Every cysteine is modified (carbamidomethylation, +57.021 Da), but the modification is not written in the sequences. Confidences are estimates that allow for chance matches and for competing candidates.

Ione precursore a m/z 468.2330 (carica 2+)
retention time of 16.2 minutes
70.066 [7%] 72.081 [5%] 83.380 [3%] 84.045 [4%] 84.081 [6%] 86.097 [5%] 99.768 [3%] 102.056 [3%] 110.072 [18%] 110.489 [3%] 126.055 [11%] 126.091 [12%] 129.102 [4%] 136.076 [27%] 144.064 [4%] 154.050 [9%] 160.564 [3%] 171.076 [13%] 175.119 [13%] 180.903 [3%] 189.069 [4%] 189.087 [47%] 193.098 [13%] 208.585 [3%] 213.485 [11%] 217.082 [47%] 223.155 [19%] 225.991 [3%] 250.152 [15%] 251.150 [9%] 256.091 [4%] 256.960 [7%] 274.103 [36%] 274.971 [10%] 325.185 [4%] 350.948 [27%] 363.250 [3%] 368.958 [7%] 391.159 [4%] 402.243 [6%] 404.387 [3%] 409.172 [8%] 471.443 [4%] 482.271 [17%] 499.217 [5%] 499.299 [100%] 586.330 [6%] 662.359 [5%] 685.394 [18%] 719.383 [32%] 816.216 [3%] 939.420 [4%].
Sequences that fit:
- SEGYPGK[+42.0106]R, 0.99
Molecular formula: C40H62N12O14
Theoretical neutral mass: 934.4508 Da
Mass error: +0.6 ppm
Matched intensity: 59%
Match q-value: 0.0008
Taxon: Homo sapiens
Precursor neutral mass: 934.451 Da
Peak annotations:
  70.066 P immonium
  84.045 E-H2O immonium
  102.056 E immonium
  126.091 K(ac)-NH3 immonium
  136.076 Y immonium
  175.119 y1
  189.087 a2
  217.082 b2
  250.152 y4++
  256.091 b3-H2O
  274.103 b3
  325.185 internal PGK[+42.0106]
  402.243 y3
  482.271 y4-NH3
  499.299 y4
  662.359 y5
  719.383 y6

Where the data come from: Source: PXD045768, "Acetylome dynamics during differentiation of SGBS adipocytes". The sample was obtained from Homo sapiens. Digestion of the proteins employed trypsin. Data were collected on Q Exactive HF.